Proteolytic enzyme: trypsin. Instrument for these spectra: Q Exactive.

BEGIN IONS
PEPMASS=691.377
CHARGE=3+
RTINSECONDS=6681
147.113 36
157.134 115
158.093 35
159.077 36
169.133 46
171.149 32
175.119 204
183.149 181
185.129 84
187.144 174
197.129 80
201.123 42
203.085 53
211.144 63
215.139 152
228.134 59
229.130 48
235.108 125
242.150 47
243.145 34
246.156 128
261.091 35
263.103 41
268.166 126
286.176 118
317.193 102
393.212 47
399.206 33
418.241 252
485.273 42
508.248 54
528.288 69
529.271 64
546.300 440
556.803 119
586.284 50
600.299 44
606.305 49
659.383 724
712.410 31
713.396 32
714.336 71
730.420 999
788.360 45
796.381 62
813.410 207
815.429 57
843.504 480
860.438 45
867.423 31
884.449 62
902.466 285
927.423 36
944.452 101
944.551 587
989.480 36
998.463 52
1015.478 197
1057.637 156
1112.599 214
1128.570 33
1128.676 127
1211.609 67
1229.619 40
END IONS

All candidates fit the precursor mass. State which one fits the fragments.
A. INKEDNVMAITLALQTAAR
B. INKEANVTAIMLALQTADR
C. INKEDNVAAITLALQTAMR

A

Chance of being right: 99%
Matched peaks: 730.420 [y7], 659.383 [y6], 944.551 [y9], 843.504 [y8], 546.300 [y5], 418.241 [y4], 813.410 [b7], 175.119 [y1], 187.144 [internal IT-CO], 1057.637 [y10], 215.139 [internal IT], 246.156 [y2], 1128.676 [y11], 268.166 [internal AIT-H2O], 286.176 [internal AIT], 157.134 [internal AI-CO], 317.193 [y3], 944.452 [b8], 185.129 [internal AI], 197.129 [internal IT-H2O], 714.336 [b6], 528.288 [y5-H2O], 1211.609 [b11-H2O], 529.271 [y5-NH3], 796.381 [b7-NH3], 228.134 [b2], 508.248 [b9++], 203.085 [internal MA], 998.463 [b9-NH3], 606.305 [b11-H2O++], 229.130 [y2-NH3], 242.150 [internal LQ], 600.299 [b5], 485.273 [b4], 1229.619 [b11], 927.423 [b8-NH3], 158.093 [y1-NH3], 243.145 [internal NK], 1128.570 [b10], 713.396 [y7-NH3], 712.410 [y7-H2O]